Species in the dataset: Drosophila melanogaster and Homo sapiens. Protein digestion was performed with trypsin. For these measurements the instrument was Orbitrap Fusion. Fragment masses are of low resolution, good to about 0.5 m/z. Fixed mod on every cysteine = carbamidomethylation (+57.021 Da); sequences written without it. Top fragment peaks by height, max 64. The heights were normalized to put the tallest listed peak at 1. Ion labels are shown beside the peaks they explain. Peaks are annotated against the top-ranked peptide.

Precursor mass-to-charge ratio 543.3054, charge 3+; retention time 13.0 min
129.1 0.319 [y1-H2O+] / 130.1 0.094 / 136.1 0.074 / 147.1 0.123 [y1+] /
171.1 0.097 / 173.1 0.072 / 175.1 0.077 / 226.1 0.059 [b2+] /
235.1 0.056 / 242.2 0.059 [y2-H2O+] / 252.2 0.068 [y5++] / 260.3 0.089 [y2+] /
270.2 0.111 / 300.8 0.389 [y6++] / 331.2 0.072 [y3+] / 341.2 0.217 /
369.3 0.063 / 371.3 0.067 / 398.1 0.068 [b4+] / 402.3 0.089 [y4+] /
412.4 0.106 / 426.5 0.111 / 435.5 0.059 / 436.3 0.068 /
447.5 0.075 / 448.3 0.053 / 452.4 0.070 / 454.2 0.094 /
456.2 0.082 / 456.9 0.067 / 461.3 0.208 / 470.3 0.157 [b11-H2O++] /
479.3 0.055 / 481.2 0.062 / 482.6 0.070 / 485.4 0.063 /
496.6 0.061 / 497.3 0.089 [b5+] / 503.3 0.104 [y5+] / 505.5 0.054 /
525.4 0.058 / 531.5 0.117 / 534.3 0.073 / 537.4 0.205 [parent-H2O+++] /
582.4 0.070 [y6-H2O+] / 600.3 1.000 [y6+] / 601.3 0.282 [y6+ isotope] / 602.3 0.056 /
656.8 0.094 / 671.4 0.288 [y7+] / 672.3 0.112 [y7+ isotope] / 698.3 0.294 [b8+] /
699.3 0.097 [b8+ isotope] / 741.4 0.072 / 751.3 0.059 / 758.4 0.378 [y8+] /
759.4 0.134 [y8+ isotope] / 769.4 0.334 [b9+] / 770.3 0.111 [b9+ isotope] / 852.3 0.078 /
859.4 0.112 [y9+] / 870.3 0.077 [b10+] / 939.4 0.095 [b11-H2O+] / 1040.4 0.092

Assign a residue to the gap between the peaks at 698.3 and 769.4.
The two peaks differ by 71.1; this matches alanine (A), residue mass 71.0.

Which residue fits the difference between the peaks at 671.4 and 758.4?
The step is 87.0; serine (S) has residue mass 87.0 and matches it.

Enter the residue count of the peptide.
The peptide has 18 residues.

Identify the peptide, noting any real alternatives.
KPATVSGGATSAPTAALK
Estimated probability: 0.99

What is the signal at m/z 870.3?
Assignment for m/z 870.3: b10+, i.e. the first 10 residues (KPATVSGGAT), charge 1+.

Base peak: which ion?
The ion y6+ gives the peak at m/z 600.3; it corresponds to the last 6 residues (PTAALK), charge 1+.

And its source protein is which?
Microtubule associated protein (msps, Q9U5W6, Drosophila melanogaster), residues 550 to 567.

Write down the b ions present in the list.
b2, b4, b5, b8, b9 and b10.